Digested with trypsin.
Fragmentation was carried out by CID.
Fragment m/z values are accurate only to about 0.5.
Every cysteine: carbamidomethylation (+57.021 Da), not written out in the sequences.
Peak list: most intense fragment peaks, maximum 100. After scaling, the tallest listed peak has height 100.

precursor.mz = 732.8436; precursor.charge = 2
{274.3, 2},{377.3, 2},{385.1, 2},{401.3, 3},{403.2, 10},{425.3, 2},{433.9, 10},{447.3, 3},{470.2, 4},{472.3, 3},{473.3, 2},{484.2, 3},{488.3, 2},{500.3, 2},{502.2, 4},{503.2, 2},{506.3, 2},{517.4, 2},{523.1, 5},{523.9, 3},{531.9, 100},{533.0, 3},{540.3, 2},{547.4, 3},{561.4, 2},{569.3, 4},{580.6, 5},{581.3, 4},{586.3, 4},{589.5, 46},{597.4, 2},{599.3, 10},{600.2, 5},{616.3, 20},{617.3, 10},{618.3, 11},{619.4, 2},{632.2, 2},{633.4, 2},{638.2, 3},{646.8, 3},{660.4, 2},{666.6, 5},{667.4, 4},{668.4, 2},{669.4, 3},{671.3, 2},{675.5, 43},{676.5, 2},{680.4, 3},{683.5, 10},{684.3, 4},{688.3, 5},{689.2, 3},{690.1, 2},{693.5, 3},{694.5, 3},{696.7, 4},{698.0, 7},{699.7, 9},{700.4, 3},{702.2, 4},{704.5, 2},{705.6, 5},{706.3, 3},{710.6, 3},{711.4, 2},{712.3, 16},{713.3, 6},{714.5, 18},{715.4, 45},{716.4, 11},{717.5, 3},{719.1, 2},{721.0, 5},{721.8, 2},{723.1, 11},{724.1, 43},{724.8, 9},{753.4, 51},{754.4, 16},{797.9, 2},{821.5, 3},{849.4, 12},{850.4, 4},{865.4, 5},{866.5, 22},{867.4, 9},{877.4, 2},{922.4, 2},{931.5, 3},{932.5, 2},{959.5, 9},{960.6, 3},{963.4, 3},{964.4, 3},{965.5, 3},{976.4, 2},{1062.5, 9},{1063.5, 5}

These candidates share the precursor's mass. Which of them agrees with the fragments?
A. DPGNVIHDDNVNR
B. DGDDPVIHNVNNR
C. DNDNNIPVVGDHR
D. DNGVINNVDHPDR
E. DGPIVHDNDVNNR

Answer: B, DGDDPVIHNVNNR. b and y ions with a match: 4 for A, 19 for B, 3 for C, 6 for D and 9 for E.

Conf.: near certain, 99%
Fragment assignments:
  385.1 b4-H2O+
  403.2 y3+
  433.9 y7++
  472.3 a5+
  500.3 b5+
  502.2 y4+
  503.2 y4+ M+1
  531.9 y9++ or b10++
  581.3 b6-H2O+
  589.5 y10++
  599.3 b6+
  600.2 b6+ M+1
  616.3 y5+
  617.3 y5+ M+1
  675.5 y12++
  712.3 b7+
  713.3 b7+ M+1
  724.1 precursor-H2O++
  724.8 precursor-NH3++
  753.4 y6+
  754.4 y6+ M+1
  849.4 b8+ or y7-NH3+
  866.5 y7+
  867.4 y7+ M+1
  963.4 b9+
  1062.5 b10+ or y9+